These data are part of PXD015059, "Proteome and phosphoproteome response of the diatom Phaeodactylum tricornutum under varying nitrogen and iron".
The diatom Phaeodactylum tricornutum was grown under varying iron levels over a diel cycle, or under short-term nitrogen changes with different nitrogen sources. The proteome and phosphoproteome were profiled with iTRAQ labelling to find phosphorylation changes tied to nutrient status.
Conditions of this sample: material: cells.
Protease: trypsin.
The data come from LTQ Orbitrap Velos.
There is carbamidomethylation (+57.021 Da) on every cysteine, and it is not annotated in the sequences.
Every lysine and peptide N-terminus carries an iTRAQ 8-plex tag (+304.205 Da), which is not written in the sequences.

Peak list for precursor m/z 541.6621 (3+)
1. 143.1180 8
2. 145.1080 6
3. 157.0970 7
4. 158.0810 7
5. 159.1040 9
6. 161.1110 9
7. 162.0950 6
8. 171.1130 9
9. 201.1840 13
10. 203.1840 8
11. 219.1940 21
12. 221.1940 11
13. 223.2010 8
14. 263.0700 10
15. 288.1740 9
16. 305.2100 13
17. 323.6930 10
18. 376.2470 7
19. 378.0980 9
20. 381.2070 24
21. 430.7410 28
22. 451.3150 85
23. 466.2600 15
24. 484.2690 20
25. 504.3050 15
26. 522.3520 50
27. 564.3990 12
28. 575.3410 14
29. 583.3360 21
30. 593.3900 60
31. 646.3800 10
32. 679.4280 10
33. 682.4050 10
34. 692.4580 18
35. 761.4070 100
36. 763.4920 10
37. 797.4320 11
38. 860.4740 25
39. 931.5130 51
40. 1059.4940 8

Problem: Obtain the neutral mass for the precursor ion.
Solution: A neutral mass of 1621.964 Da follows from (m/z − 1.00728) × 3.

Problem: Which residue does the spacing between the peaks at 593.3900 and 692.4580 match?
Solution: The match is valine (V): gap 99.0680, residue mass 99.0684.

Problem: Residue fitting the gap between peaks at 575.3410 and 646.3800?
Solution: Here the gap is 71.0390, a match for alanine (A) with its residue mass of 71.0371.

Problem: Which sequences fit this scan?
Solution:
1) AGAAADVAVAAK	confident, 99%

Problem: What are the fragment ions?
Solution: 143.1180 (int VA-28); 171.1130 (int VA); 305.2100 (tag ion); 376.2470 (b1); 451.3150 (y1); 504.3050 (b3); 522.3520 (y2); 575.3410 (b4); 593.3900 (y3); 646.3800 (b5); 692.4580 (y4); 761.4070 (b6); 763.4920 (y5); 860.4740 (b7); 931.5130 (b8)

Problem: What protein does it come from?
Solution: TOG domain-containing protein (PHATRDRAFT_44942, B7FW69), residues 102 to 113.